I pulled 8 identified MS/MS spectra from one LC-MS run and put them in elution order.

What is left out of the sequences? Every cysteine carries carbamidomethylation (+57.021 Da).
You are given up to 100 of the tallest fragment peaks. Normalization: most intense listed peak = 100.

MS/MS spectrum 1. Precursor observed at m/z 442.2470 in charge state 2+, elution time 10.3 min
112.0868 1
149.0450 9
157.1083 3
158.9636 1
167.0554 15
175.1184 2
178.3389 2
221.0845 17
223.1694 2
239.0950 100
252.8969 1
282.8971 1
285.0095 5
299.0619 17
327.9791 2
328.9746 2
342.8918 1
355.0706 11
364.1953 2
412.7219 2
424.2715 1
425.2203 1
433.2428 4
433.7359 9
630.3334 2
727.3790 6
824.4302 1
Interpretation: RPAVGNNR (probable, 90%)
Chemical formula: C35H62N16O11; Precursor mass error: +1.2 ppm; Protein: Large ribosomal subunit protein bL28 (rpmB, Q9KVC8); Residues the ladder does not order: A3-V4, G5-N7
Explained peaks: 175.1184: y1, 630.3334: y6, 727.3790: y7, 364.1953: y7^2+, 424.2715: b4, 157.1083: y1-H2O, 433.2428: parent-H2O^2+, 433.7359: parent-NH3^2+, 112.0868: imm. R-NH3

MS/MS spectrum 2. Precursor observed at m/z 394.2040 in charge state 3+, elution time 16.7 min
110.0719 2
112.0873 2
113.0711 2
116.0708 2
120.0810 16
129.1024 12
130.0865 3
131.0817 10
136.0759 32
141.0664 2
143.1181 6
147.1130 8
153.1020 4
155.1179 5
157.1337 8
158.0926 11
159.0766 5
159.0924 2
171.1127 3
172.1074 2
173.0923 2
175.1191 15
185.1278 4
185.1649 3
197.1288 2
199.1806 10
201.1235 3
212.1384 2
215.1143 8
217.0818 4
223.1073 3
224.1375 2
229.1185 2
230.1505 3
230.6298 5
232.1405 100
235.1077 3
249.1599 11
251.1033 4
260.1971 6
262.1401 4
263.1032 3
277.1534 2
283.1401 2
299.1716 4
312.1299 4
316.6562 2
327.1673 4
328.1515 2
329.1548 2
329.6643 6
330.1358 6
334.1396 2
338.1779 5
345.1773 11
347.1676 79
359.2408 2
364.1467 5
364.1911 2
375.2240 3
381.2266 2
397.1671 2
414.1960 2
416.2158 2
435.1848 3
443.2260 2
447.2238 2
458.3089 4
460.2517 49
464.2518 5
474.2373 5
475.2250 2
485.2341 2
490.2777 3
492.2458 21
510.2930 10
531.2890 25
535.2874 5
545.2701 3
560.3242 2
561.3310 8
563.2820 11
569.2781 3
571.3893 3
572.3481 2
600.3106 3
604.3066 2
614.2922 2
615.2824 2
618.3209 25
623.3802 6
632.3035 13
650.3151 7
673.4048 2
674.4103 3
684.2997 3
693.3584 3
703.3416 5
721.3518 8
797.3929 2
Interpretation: KTDFASALDGR (secure, 99%)
Chemical formula: C50H81N15O18; Precursor mass error: +1.5 ppm; Protein: Transcriptional regulator, TetR family (VC_A0917, Q9KL32); Residues the ladder does not order: K1-T2
Explained peaks: 175.1191: y1, 232.1405: y2, 347.1676: y3, 460.2517: y4, 230.6298: y4^2+, 531.2890: y5, 618.3209: y6, 230.1505: b2, 345.1773: b3, 173.0923: b3^2+, 492.2458: b4, 563.2820: b5, 650.3151: b6, 721.3518: b7, 158.0926: y1-NH3, 215.1143: y2-NH3, 329.1548: y3-H2O, 443.2260: y4-NH3, 600.3106: y6-H2O, 212.1384: b2-H2O, 327.1673: b3-H2O, 328.1515: b3-NH3, 474.2373: b4-H2O, 545.2701: b5-H2O, 632.3035: b6-H2O, 316.6562: b6-H2O^2+, 703.3416: b7-H2O, 464.2518: a4, 535.2874: a5, 693.3584: a7, 131.0817: internal-AS-CO, 141.0664: internal-AS-H2O, 157.1337: internal-AL-CO, 159.0766: internal-AS, 185.1278: internal-AL, 201.1235: internal-LD-CO, 217.0818: internal-TD, 229.1185: internal-LD, 235.1077: internal-DF-CO, 263.1032: internal-DF, 334.1396: internal-DFA, 435.1848: internal-TDFA, 112.0873: imm. R-NH3, 120.0810: imm. F

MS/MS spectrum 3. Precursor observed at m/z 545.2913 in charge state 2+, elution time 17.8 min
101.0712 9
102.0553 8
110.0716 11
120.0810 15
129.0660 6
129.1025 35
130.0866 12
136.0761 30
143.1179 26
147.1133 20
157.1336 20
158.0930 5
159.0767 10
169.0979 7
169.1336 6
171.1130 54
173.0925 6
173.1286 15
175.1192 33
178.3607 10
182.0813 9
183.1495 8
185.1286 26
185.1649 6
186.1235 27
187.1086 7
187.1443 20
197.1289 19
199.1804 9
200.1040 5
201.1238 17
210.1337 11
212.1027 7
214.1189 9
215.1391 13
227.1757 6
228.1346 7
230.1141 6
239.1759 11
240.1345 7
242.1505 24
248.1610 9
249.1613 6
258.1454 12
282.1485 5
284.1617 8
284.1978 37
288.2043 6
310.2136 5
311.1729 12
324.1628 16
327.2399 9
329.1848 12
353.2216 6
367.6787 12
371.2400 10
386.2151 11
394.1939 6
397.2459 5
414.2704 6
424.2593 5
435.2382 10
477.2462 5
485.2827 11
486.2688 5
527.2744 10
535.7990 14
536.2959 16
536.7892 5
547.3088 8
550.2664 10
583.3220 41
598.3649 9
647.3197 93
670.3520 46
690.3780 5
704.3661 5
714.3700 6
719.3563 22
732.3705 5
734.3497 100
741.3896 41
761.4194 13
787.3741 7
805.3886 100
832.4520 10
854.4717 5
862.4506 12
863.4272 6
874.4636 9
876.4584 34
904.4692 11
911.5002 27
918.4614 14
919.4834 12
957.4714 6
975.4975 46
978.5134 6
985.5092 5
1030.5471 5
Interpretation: IGLASPDM(ox)IR isolated at M+1 (probable, 90%)
Chemical formula: C46H81N13O15S; Residues the ladder does not order: none
Explained peaks: 175.1192: y1, 288.2043: y2, 435.2382: y3, 550.2664: y4, 647.3197: y5, 324.1628: y5^2+, 734.3497: y6, 367.6787: y6^2+, 805.3886: y7, 975.4975: y9, 171.1130: b2, 284.1978: b3, 158.0930: y1-NH3, 371.2400: y3-CH4SO, 486.2688: y4-CH4SO, 583.3220: y5-CH4SO, 670.3520: y6-CH4SO, 741.3896: y7-CH4SO, 787.3741: y7-H2O, 394.1939: y7-H2O^2+, 854.4717: y8-CH4SO, 911.5002: y9-CH4SO, 424.2593: b5-H2O, 143.1179: a2, 242.1505: internal-GLA, 329.1848: internal-GLAS

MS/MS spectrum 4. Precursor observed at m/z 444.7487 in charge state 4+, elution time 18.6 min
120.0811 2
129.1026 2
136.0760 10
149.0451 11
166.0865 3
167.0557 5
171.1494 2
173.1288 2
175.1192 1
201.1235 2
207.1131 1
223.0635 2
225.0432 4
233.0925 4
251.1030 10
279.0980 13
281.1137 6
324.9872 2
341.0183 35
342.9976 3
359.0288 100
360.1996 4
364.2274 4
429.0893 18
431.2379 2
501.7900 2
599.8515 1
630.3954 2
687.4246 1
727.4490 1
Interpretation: KIDQPLHLGITEAGGAR (probable, 90%)
Chemical formula: C77H130N24O24; Precursor mass error: -1.8 ppm; Protein: 4-hydroxy-3-methylbut-2-en-1-yl diphosphate synthase (flavodoxin) (ispG, Q9KTX1); Residues the ladder does not order: K1-G9, I10-E12, G14-A16
Explained peaks: 175.1192: y1, 360.1996: y4, 431.2379: y5, 501.7900: b9^2+, 599.8515: b11-H2O^2+

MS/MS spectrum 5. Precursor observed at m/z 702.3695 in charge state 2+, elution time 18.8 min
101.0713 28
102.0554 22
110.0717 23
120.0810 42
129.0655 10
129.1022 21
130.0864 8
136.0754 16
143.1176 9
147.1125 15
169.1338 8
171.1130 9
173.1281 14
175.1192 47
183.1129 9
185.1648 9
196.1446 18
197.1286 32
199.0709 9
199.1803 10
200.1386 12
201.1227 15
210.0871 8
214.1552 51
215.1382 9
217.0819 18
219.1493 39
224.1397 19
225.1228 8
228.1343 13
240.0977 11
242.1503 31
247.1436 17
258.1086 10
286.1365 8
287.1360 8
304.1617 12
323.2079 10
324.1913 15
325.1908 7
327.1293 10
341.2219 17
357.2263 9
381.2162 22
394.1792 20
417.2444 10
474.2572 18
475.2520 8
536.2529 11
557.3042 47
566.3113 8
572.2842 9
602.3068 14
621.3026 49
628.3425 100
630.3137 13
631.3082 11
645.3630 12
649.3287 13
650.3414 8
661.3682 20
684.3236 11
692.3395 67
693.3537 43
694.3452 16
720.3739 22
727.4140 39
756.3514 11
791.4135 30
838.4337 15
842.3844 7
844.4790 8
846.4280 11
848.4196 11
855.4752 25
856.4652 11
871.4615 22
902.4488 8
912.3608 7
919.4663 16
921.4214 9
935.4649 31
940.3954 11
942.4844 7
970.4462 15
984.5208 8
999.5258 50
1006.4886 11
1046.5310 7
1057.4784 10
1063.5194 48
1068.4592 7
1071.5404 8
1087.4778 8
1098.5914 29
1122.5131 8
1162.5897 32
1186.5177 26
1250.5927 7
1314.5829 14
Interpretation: QLVGASQAIDM(ox)VR (secure, 99%)
Chemical formula: C58H102N18O20S; Precursor mass error: +0.4 ppm; Protein: Methylenetetrahydrofolate reductase (VC_2685, Q9KNP6); Residues the ladder does not order: Q1-L2, D10-V12
Explained peaks: 175.1192: y1, 536.2529: y4, 649.3287: y5, 720.3739: y6, 848.4196: y7, 935.4649: y8, 1006.4886: y9, 1063.5194: y10, 1162.5897: y11, 242.1503: b2, 341.2219: b3, 357.2263: y3-CH4SO, 871.4615: y8-CH4SO, 999.5258: y10-CH4SO, 1098.5914: y11-CH4SO, 224.1397: b2-H2O, 225.1228: b2-NH3, 323.2079: b3-H2O, 324.1913: b3-NH3, 381.2162: b4-NH3, 101.0713: a1, 214.1552: a2, 693.3537: parent-H2O^2+, 228.1343: internal-VGA, 287.1360: internal-ASQ

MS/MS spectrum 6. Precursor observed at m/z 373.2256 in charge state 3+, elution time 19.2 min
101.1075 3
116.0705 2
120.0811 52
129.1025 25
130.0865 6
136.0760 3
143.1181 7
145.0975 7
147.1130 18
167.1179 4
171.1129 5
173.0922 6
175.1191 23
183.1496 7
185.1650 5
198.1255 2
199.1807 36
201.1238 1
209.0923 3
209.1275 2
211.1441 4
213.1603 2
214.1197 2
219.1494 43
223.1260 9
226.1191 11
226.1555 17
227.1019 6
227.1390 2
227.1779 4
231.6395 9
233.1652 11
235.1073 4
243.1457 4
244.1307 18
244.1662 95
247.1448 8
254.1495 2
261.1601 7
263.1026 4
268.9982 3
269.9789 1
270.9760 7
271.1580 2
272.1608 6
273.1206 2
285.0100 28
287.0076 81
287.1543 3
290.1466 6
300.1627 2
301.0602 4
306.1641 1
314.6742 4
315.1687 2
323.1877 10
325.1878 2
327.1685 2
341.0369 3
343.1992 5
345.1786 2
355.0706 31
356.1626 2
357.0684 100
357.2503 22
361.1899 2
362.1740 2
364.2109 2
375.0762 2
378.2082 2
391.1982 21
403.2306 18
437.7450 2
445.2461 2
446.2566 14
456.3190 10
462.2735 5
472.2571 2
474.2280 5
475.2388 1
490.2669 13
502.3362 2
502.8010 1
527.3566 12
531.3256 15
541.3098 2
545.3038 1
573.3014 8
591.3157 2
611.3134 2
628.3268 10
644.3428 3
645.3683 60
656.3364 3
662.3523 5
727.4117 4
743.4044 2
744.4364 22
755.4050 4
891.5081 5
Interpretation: KDFVTAVLPK (secure, 99%)
Chemical formula: C53H88N12O14; Precursor mass error: +0.6 ppm; Protein: Sec translocon accessory complex subunit YajC (VC_0742, Q9KTY8); Residues the ladder does not order: K1-D2
Explained peaks: 147.1130: y1, 244.1662: y2, 357.2503: y3, 456.3190: y4, 527.3566: y5, 244.1307: b2, 391.1982: b3, 490.2669: b4, 591.3157: b5, 662.3523: b6, 129.1025: y1-H2O, 130.0865: y1-NH3, 226.1555: y2-H2O, 227.1390: y2-NH3, 226.1191: b2-H2O, 227.1019: b2-NH3, 472.2571: b4-H2O, 573.3014: b5-H2O, 287.1543: b5-H2O^2+, 644.3428: b6-H2O, 743.4044: b7-H2O, 101.1075: a1, 462.2735: a4, 254.1495: internal-VTA-H2O, 272.1608: internal-VTA, 362.1740: internal-DFV, 120.0811: imm. F

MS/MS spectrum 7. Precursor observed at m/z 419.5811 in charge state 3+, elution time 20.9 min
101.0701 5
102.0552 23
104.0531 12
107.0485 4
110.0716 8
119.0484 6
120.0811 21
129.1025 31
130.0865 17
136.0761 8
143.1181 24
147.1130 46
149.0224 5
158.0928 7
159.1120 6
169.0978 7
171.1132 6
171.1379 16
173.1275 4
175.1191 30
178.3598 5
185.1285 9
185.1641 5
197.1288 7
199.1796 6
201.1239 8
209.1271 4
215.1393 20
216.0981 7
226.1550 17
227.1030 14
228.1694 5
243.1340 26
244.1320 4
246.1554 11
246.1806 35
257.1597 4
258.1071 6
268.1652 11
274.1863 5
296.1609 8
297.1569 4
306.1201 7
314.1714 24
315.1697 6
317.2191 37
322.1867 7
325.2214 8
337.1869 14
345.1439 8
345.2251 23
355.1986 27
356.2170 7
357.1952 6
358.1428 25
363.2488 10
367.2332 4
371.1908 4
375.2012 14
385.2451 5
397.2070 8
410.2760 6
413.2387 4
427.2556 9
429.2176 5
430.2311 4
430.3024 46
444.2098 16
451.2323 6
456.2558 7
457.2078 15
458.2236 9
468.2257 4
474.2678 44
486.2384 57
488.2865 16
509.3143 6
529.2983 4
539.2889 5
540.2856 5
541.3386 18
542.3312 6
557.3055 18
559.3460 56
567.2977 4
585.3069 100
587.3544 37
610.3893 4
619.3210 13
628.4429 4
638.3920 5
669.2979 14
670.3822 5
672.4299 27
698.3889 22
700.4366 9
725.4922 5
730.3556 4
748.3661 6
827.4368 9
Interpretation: KPEMVLELAVK (secure, 99%)
Chemical formula: C57H101N13O16S; Precursor mass error: +0.4 ppm; Protein: Large ribosomal subunit protein uL13 (rplM, Q9KUF1); Residues the ladder does not order: K1-P2
Explained peaks: 147.1130: y1, 246.1806: y2, 317.2191: y3, 159.1120: y3^2+, 430.3024: y4, 559.3460: y5, 672.4299: y6, 226.1550: b2, 355.1986: b3, 486.2384: b4, 585.3069: b5, 698.3889: b6, 827.4368: b7, 129.1025: y1-H2O, 130.0865: y1-NH3, 228.1694: y2-H2O, 541.3386: y5-H2O, 209.1271: b2-NH3, 337.1869: b3-H2O, 169.0978: b3-H2O^2+, 468.2257: b4-H2O, 567.2977: b5-H2O, 143.1181: internal-AV-CO, 171.1132: internal-AV, 185.1285: internal-LA, 215.1393: internal-LE-CO, 227.1030: internal-PE, 243.1340: internal-LE, 296.1609: internal-ELA-H2O, 314.1714: internal-ELA, 356.2170: internal-LEL, 358.1428: internal-PEM, 413.2387: internal-ELAV, 427.2556: internal-LELA, 102.0552: imm. E, 104.0531: imm. M

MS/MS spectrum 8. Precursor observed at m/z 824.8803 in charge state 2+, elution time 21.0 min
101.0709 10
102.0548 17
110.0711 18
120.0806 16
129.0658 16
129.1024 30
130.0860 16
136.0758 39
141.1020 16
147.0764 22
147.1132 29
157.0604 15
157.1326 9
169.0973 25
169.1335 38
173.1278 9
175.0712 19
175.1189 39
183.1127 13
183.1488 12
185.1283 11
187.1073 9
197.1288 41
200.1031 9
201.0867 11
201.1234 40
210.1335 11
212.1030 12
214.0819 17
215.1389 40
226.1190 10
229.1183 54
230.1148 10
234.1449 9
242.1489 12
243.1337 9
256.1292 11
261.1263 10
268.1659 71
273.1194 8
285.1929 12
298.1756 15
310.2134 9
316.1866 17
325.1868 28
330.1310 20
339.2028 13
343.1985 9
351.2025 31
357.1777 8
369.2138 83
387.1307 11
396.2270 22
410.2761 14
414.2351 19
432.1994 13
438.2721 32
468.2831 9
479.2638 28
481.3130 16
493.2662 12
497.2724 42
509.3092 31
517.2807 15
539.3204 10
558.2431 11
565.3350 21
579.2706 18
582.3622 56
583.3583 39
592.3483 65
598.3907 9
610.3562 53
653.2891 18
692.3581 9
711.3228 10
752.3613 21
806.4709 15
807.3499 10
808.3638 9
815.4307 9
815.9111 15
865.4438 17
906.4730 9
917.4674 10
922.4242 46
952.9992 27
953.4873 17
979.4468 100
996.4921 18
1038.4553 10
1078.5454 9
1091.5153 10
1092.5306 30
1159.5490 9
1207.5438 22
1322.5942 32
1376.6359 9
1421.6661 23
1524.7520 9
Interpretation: SSVTDYMIVCTGTSK (secure, 99%)
Chemical formula: C68H113N17O26S2; Precursor mass error: -1.4 ppm; Protein: Ribosomal silencing factor RsfS (rsfS, Q9KTF0); Residues the ladder does not order: V3-D5, V9-C10, T11-T13
Explained peaks: 147.1132: y1, 234.1449: y2, 493.2662: y5, 752.3613: y7, 865.4438: y8, 996.4921: y9, 1159.5490: y10, 175.0712: b2, 129.1024: y1-H2O, 130.0860: y1-NH3, 157.0604: b2-H2O, 256.1292: b3-H2O, 357.1777: b4-H2O, 147.0764: a2, 136.0758: imm. Y

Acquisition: Species: Vibrio cholerae O1 biovar El Tor str. N16961. Membrane fractions of Vibrio cholerae wild type, a glpG deletion mutant and an rssP insertion mutant were compared by label-free proteomics. The aim was to find proteins that need the rhomboid proteases GlpG or RssP for membrane localization. Sample conditions: strain: N16961; material: membrane fraction; fraction: gel band 10. Protein cleavage by trypsin. Instrument: Orbitrap Fusion Lumos.